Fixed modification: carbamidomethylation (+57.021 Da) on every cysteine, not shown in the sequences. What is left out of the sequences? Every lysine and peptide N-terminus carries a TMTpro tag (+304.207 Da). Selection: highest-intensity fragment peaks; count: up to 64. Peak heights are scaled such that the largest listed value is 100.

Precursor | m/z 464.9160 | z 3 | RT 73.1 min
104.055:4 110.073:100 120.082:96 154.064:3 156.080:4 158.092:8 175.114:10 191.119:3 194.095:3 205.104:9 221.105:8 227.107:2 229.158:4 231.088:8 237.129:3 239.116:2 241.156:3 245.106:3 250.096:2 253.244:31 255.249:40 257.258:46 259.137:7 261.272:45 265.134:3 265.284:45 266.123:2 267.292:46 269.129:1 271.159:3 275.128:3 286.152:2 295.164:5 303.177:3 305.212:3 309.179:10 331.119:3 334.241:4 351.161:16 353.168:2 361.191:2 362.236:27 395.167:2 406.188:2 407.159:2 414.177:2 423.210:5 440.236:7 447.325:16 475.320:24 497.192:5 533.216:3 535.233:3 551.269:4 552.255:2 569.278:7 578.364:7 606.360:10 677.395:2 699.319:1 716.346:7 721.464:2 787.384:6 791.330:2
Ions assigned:
104.055  imm. M
110.073  imm. H
120.082  imm. F
158.092  y_1-NH3
266.123  internal HQ
286.152  y_2-NH3
303.177  y_2
305.212  tag ion
334.241  a_1
362.236  b_1
395.167  internal EHQ
414.177  internal FEH
423.210  y_3-NH3
440.236  y_3
447.325  a_2
475.320  b_2
551.269  y_4-H2O
552.255  y_4-NH3
569.278  y_4
578.364  a_3
606.360  b_3
677.395  b_4
699.319  y_5-NH3
716.346  y_5
787.384  y_6
ID: GLMAFEHQR (almost certain)
Modifications: only the fixed ones
Molecular formula: C55[13C]7H98N16[15N]2O16S
Explained intensity: 47%
Bonds covered: 7 of 8
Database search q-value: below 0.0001
Observed mass: 1391.726 Da

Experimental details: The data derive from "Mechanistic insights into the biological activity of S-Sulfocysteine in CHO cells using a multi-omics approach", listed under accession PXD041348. The biological source of the sample is Cricetulus griseus. Cell pellets lysed in RIPA, reduced/alkylated, on-bead trypsin digestion (KingFisher), TMTpro 16plex labeling, mixed, high-pH reversed-phase fractionation; nanoLC on Aurora C18 column with timsTOF Pro in DDA-PASEF positive mode. The sample: run type: fraction series; strain: CHO-K1 GS; material: cells; extract: tryptic peptides, high pH reversed-phase fraction; fraction: fraction 3. Proteolytic enzyme: trypsin. Mass spectrometer used: timsTOF Pro.